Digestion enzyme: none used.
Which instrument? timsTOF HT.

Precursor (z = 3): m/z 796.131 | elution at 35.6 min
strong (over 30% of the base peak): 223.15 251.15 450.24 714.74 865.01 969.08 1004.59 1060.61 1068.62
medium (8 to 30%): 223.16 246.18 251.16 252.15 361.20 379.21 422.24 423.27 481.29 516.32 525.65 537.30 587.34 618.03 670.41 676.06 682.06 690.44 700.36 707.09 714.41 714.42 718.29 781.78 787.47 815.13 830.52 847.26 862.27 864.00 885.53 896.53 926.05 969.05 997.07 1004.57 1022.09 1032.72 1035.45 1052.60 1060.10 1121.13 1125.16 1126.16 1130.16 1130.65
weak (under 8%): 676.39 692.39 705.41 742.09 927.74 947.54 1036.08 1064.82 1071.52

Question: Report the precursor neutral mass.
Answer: It is 2385.371 Da, since (m/z − 1.00728) × 3 gives that value.

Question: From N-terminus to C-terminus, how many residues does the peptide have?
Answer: Number of residues: 21.

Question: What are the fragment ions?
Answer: y2 (246.18), y5 (537.30), y6 (700.36), y15^2+ (864.00), y17^2+ (969.08), y18^2+ (1004.59), y19^2+ (1068.62), y20^2+ (1125.16), b2 (251.15), b3 (379.21), b4 (450.24), b12^2+ (670.41), b14^2+ (787.47), y19-NH3^2+ (1060.10), b3-H2O (361.20), a2 (223.15), y19-NH3^2+ 13C (1060.61)

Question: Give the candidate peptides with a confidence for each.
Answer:
#1 HIQAPLPLTLVRPHIYGYAVK (0.99)

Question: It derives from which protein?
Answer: Thiol methyltransferase 1A2 (Tmt1a2, Q76I24), residues 224 to 244; it is shared, with other genes numbering 1.